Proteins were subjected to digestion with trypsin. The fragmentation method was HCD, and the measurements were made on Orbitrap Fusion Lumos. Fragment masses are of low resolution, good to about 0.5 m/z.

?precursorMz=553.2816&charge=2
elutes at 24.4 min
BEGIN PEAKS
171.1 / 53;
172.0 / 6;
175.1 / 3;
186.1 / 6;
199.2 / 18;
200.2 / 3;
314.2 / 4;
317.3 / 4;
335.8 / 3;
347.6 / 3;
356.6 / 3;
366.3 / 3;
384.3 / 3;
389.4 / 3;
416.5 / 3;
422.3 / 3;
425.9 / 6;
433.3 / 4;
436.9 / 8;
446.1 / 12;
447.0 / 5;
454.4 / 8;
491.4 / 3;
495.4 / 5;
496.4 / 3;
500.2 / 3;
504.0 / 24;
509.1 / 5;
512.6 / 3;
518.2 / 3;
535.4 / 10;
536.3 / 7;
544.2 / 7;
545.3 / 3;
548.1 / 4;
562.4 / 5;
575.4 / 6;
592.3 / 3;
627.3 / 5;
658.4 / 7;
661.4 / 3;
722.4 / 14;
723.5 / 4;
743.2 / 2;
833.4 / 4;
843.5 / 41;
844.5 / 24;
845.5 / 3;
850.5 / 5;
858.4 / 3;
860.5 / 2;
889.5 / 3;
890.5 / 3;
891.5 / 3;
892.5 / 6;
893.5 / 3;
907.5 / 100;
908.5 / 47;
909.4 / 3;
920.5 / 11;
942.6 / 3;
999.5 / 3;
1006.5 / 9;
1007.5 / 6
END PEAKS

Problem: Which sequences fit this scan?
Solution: VVGQM[Oxidation]EEGLK
Chance of being right: 99%
Runners-up: none

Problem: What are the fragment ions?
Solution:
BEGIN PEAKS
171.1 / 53 a2;
172.0 / 6 unassigned;
175.1 / 3 unassigned;
186.1 / 6 unassigned;
199.2 / 18 b2;
200.2 / 3 unassigned;
314.2 / 4 unassigned;
317.3 / 4 y3;
335.8 / 3 unassigned;
347.6 / 3 unassigned;
356.6 / 3 unassigned;
366.3 / 3 b4-H2O;
384.3 / 3 b4;
389.4 / 3 unassigned;
416.5 / 3 unassigned;
422.3 / 3 unassigned;
425.9 / 6 unassigned;
433.3 / 4 unassigned;
436.9 / 8 unassigned;
446.1 / 12 unassigned;
447.0 / 5 unassigned;
454.4 / 8 unassigned;
491.4 / 3 unassigned;
495.4 / 5 unassigned;
496.4 / 3 unassigned;
500.2 / 3 unassigned;
504.0 / 24 y9++;
509.1 / 5 unassigned;
512.6 / 3 unassigned;
518.2 / 3 unassigned;
535.4 / 10 unassigned;
536.3 / 7 unassigned;
544.2 / 7 unassigned;
545.3 / 3 unassigned;
548.1 / 4 unassigned;
562.4 / 5 unassigned;
575.4 / 6 y5;
592.3 / 3 unassigned;
627.3 / 5 unassigned;
658.4 / 7 unassigned;
661.4 / 3 unassigned;
722.4 / 14 y6;
723.5 / 4 y6 isotope;
743.2 / 2 unassigned;
833.4 / 4 y7-NH3;
843.5 / 41 unassigned;
844.5 / 24 unassigned;
845.5 / 3 unassigned;
850.5 / 5 y7;
858.4 / 3 unassigned;
860.5 / 2 unassigned;
889.5 / 3 y8-H2O;
890.5 / 3 unassigned;
891.5 / 3 unassigned;
892.5 / 6 unassigned;
893.5 / 3 unassigned;
907.5 / 100 y8;
908.5 / 47 y8 isotope;
909.4 / 3 unassigned;
920.5 / 11 unassigned;
942.6 / 3 b9-NH3;
999.5 / 3 unassigned;
1006.5 / 9 y9;
1007.5 / 6 y9 isotope
END PEAKS

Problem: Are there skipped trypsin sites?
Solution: There are none.

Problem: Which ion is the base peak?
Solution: For m/z 907.5, the assignment is y8: the last 8 residues (GQMEEGLK), charge 1+.